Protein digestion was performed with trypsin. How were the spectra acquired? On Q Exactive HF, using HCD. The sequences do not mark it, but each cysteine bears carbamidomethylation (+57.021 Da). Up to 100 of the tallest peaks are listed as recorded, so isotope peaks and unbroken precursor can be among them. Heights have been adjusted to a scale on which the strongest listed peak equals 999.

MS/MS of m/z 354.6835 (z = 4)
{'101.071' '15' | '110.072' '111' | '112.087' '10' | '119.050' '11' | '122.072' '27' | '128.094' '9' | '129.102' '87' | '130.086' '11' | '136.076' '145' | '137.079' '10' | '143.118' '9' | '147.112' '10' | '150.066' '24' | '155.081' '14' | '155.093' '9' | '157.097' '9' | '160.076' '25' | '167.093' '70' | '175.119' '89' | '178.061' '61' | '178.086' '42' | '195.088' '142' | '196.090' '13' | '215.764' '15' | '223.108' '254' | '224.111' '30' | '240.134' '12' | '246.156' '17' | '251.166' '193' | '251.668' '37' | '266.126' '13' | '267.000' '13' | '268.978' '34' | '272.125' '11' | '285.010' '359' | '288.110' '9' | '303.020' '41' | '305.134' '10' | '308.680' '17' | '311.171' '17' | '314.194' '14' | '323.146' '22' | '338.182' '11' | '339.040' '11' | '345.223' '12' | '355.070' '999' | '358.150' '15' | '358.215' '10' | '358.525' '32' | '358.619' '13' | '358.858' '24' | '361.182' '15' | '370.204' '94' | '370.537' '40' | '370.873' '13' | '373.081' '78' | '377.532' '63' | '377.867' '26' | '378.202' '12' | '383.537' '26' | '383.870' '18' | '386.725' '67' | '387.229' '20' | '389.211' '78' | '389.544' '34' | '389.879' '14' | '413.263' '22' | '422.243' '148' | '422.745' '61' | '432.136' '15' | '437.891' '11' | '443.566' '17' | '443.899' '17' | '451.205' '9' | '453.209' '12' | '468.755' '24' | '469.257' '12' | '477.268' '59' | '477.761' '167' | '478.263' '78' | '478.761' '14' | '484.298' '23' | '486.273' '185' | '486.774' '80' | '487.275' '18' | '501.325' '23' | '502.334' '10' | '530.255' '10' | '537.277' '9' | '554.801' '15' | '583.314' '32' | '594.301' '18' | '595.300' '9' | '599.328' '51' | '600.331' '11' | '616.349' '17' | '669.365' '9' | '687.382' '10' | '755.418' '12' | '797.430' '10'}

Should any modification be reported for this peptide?
No modifications to list.

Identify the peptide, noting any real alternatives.
SYGHQAGVDAVRR
Match probability: 0.99

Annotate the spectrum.
175.119 y1, 501.325 y4, 251.166 y4²⁺, 616.349 y5, 308.680 y5²⁺, 358.215 y6²⁺, 386.725 y7²⁺, 422.243 y8²⁺, 486.273 y9²⁺, 554.801 y10²⁺, 370.204 y10³⁺, 583.314 y11²⁺, 389.211 y11³⁺, 443.566 y12³⁺, 314.194 y2-NH3, 413.263 y3-NH3, 484.298 y4-NH3, 599.328 y5-NH3, 755.418 y7-NH3, 477.268 y9-H2O²⁺, 477.761 y9-NH3²⁺, 223.108 a2, 129.102 int GV-CO, 157.097 int GV, 167.093 int GH-CO, 195.088 int GH, 266.126 int HQ, 272.125 int GVD, 323.146 int GHQ, 358.150 int YGH, 101.071 immonium Q, 110.072 immonium H, 112.087 immonium R-NH3, 136.076 immonium Y, 137.079 immonium Y isotope, 196.090 int GH isotope, 224.111 a2 isotope, 251.668 y4²⁺ isotope, 370.537 y10³⁺ isotope, 370.873 y10³⁺ 2nd isotope, 387.229 y7²⁺ isotope, 389.544 y11³⁺ isotope, 389.879 y11³⁺ 2nd isotope, 422.745 y8²⁺ isotope, 443.899 y12³⁺ isotope, 478.263 y9-NH3²⁺ isotope, 478.761 y9-NH3²⁺ 2nd isotope, 486.774 y9²⁺ isotope, 487.275 y9²⁺ 2nd isotope, 600.331 y5-NH3 isotope

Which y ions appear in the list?
y1, y4, y5, y6, y7, y8, y9, y10, y11 and y12.